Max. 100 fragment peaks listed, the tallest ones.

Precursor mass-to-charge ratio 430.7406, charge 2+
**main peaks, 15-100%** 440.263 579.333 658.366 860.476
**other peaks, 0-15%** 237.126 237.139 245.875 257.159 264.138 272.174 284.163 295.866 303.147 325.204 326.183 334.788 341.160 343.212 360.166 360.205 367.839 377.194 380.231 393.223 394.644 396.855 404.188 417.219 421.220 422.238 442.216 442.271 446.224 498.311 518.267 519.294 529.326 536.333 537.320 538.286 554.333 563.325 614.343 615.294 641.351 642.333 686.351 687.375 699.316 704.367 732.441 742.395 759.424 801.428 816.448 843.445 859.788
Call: TYRPPAR
Confidence in the match: 90%
Could also be: none found
Error: +0.2 ppm | Matched intensity: 71% | Cleavages seen: 4 of 6 | Observed mass: 859.467 Da | Stretches of unproven order: Y2-R3, P5-A6
Annotation: 237.126: a2, 326.183: y3-NH3, 343.212: y3, 393.223: a3, 404.188: b3-NH3, 421.220: b3, 440.263: y4, 518.267: b4, 579.333: y5-NH3, 658.366: a6, 686.351: b6, 742.395: y6-NH3, 759.424: y6, 860.476: prec

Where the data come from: The origin of the sample is Caulobacter vibrioides NA1000. Sample conditions: strain: NA1000; medium: PYE. Digestion of the proteins employed trypsin. For these measurements the instrument was timsTOF Pro.